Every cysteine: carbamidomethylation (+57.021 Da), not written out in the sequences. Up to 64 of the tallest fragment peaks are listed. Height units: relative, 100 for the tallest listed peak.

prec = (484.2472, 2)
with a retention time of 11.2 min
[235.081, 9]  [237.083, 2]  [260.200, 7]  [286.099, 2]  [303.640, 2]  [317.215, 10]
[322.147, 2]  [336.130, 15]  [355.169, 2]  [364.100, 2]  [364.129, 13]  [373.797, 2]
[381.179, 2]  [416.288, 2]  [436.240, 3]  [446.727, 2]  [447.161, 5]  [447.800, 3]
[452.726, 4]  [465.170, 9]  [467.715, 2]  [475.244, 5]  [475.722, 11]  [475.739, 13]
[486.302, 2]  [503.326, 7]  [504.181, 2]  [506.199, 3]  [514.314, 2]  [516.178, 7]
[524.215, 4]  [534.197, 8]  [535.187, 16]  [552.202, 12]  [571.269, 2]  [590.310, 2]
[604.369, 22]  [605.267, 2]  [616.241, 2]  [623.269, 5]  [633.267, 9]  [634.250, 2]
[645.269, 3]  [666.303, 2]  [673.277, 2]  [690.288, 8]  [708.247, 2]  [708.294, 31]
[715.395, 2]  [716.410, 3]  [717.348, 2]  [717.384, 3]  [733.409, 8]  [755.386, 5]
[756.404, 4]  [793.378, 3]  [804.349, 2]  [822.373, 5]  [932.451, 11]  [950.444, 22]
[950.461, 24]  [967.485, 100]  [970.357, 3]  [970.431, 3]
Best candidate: N[-17.0265]HETSVGLK
Confidence: likely, 75%
Lower-ranked matches: something else - long shot, 25%
Neutral mass: 966.480 Da
Marked peaks: 260.200 = y2, 317.215 = y3, 416.288 = y4, 503.326 = y5, 604.369 = y6, 733.409 = y7, 235.081 = b2, 364.129 = b3, 465.170 = b4, 552.202 = b5, 708.294 = b7, 486.302 = y5-NH3, 715.395 = y7-H2O, 447.161 = b4-H2O, 534.197 = b5-H2O, 535.187 = b5-NH3, 633.267 = b6-H2O, 634.250 = b6-NH3, 690.288 = b7-H2O, 804.349 = b8-NH3, 336.130 = a3, 475.244 = precursor-H2O(2+), 475.739 = precursor-NH3(2+), 967.485 = precursor

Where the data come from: The specimen is from Caulobacter vibrioides NA1000. Recorded for this sample: strain: NA1000; medium: PYE. Proteins were cut into peptides with trypsin. Spectrometer: timsTOF Pro.